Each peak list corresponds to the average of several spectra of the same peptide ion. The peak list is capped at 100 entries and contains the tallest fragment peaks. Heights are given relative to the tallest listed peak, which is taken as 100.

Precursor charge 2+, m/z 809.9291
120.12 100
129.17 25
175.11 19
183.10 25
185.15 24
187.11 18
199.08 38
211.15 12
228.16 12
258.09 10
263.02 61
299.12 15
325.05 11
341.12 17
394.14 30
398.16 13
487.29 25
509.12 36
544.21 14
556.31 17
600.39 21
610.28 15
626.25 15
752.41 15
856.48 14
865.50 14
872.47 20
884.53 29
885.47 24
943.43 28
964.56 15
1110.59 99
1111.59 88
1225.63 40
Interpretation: FVM(+15.99)DPEAAAALQLVK
Conf.: 0.90
Modified residues: oxidation on M3; Elemental formula: C73H119N17O22S; Matched intensity: 32%; Backbone bonds with an ion: 5 of 14
Interpreted peaks: y4 487.29, y5 600.39, y9 884.53, y11 1110.59, y11 2+ 556.31, y12 1225.63, b3 394.14, b4 509.12, y2-H2O 228.16

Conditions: Sample: Zea mays. The method of fragmentation was HCD. The fragment scans are low resolution (about ±0.5 m/z).